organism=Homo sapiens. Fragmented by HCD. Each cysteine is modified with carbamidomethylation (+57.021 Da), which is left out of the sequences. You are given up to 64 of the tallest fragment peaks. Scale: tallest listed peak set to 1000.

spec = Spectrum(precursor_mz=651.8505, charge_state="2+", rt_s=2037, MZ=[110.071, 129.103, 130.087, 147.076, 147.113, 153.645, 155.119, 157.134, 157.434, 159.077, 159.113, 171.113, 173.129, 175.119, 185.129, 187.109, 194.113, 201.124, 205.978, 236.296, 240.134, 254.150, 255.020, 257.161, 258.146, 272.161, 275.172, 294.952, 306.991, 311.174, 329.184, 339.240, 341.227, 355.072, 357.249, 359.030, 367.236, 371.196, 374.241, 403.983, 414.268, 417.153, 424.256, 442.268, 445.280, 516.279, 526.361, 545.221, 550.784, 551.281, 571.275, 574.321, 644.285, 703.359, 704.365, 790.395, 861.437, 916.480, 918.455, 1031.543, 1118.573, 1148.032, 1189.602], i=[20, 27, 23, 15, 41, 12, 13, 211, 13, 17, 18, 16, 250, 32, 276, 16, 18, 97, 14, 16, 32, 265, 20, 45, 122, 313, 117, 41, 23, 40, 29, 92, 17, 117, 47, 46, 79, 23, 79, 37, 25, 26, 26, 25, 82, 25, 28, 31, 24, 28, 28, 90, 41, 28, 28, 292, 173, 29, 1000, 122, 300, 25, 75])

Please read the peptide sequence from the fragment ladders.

At charge 2+, a precursor m/z of 651.8505 gives a neutral mass of 1301.686 Da.

Start at 19.018 (water plus a proton) and follow the y series from the C-terminus:
y1 147.113: +128.095 = K
y2 275.172: +128.059 = Q
y3 374.241: +99.069 = V
y4 445.280: +71.039 = A
y5 574.321: +129.041 = E
y6 703.359: +129.038 = E
y7 790.395: +87.036 = S
y8 861.437: +71.042 = A
y9 918.455: +57.018 = G
y10 1031.543: +113.088 = L/I
y11 1118.573: +87.030 = S
y12 1189.602: +71.029 = A
From the last y ion to the intact peptide (MH+): 113.09 = L/I

b-ion ladder, read starting at the N-terminus, from a single proton (1.007):
b2 185.129: +184.122 = a gap, perhaps A + L/I
b3 272.161: +87.032 = S
b5 442.268: +170.107 = a gap, perhaps A + V, or G + L/I

We match the spectrum to LASLGASEEAVQK, calculated mass 1301.683 Da. The steps do not tell L from I, so the letters chosen there are not shown by the ladders.

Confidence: 0.99
Marked peaks: 918.455 -> y9; 272.161 -> b3; 1118.573 -> y11; 790.395 -> y7; 185.129 -> b2; 254.150 -> b3-H2O; 173.129 -> int(SL-CO); 157.134 -> a2; 861.437 -> y8; 1031.543 -> y10; 258.146 -> y2-NH3; 275.172 -> y2; 201.124 -> int(SL); 574.321 -> y5; 445.280 -> y4; 374.241 -> y3; 367.236 -> b4-H2O; 1189.602 -> y12; 257.161 -> y2-H2O; 147.113 -> y1; 329.184 -> int(ASLG); 551.281 -> y11-NH3++; 703.359 -> y6; 129.103 -> y1-H2O; 424.256 -> b5-H2O; 516.279 -> y10++; 442.268 -> b5; 550.784 -> y11-H2O++; 130.087 -> y1-NH3; 159.077 -> int(AS); 171.113 -> int(LG)